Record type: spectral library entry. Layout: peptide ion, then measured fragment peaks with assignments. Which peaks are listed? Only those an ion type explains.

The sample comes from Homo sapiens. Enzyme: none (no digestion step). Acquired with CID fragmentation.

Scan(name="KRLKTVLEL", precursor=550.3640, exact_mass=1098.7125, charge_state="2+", ions=[(243.134,21,"y2-H2O"),(261.145,3,"y2"),(285.204,3,"b2"),(363.754,2,"b6++"),(374.228,2,"y3"),(398.285,3,"b3"),(411.289,3,"b7-H2O++"),(411.784,3,"b7-NH3++"),(420.295,24,"b7++"),(475.811,13,"b8-H2O++"),(476.305,9,"b8-NH3++"),(484.817,100,"b8++"),(486.314,4,"y8++"),(526.382,12,"b4"),(609.419,3,"b5-H2O"),(698.499,2,"a6"),(726.499,24,"b6"),(815.523,3,"y7"),(839.583,35,"b7")])
Probability: 0.99

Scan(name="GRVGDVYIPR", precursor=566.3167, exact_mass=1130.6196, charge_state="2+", ions=[(175.119,2,"y1"),(197.104,5,"b2-NH3"),(214.130,3,"b2"),(255.145,8,"y2-NH3"),(272.125,1,"VGD internal"),(272.172,9,"y2"),(296.171,1,"b3-NH3"),(385.256,3,"y3"),(468.220,3,"b5-NH3"),(485.247,84,"b5"),(529.294,2,"y9-NH3++"),(537.809,2,"y9++"),(548.321,9,"y4"),(584.316,2,"b6"),(647.389,100,"y5"),(719.387,1,"a7"),(744.408,1,"y6-H2O"),(745.393,1,"y6-NH3"),(747.379,9,"b7"),(762.416,4,"y6"),(819.438,13,"y7"),(832.469,12,"a8"),(843.441,1,"b8-NH3"),(860.464,24,"b8"),(918.506,16,"y8"),(957.517,4,"b9")])
Probability: 0.99

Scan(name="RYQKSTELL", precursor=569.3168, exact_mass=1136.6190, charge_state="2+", ions=[(245.186,14,"y2"),(320.172,13,"b2"),(344.182,11,"TEL internal"),(431.213,10,"STEL internal"),(438.223,9,"b7-H2O++"),(447.227,19,"b7++"),(448.231,100,"b3"),(494.765,49,"b8-H2O++"),(503.770,83,"b8++"),(576.326,66,"b4"),(645.350,14,"b5-H2O"),(663.360,16,"b5"),(746.395,11,"b6-H2O"),(764.407,18,"b6"),(800.445,19,"y7-H2O"),(875.442,9,"b7-H2O"),(893.448,61,"b7")])
Probability: 0.99